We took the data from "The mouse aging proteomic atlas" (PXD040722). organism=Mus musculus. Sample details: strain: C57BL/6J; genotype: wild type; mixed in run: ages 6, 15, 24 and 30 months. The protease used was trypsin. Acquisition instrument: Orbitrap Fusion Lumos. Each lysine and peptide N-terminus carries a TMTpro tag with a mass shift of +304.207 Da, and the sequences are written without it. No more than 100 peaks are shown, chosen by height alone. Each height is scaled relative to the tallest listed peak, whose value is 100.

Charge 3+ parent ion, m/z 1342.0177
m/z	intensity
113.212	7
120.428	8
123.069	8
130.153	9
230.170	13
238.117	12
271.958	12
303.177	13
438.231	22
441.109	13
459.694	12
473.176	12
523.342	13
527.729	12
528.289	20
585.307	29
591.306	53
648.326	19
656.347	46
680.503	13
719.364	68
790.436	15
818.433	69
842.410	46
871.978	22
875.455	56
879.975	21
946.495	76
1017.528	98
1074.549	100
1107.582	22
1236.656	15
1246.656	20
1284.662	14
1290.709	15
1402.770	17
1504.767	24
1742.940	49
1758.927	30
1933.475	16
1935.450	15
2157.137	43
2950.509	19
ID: GNDGAVGAAGPP[Oxidation]GP[Oxidation]TGPTGPP[Oxidation]GFP[Oxidation]GAVGAKGEAGPQGAR
Conf.: less likely
Not ruled out: GNDGAVGAAGPP[Oxidation]GPTGP[Oxidation]TGPP[Oxidation]GFP[Oxidation]GAVGAKGEAGPQGAR - less likely; GNDGAVGAAGP[Oxidation]P[Oxidation]GPTGPTGPP[Oxidation]GFP[Oxidation]GAVGAKGEAGPQGAR - less likely
Neutral mass: 4023.031 Da
Assigned peaks for the first candidate: b10 = 1074.549, b9 = 1017.528, b8 = 946.495, b6 = 818.433, b5 = 719.364, b7 = 875.455, b3 = 591.306, y16 = 1742.940, y7 = 656.347, y9 = 842.410, y20 = 2157.137, y6 = 585.307, y21^2 = 1107.582, y16^2 = 871.978, y5 = 528.289, b4 = 648.326, y29 = 2950.509, y12 = 1402.770, a6 = 790.436, b12 = 1284.662, y3 = 303.177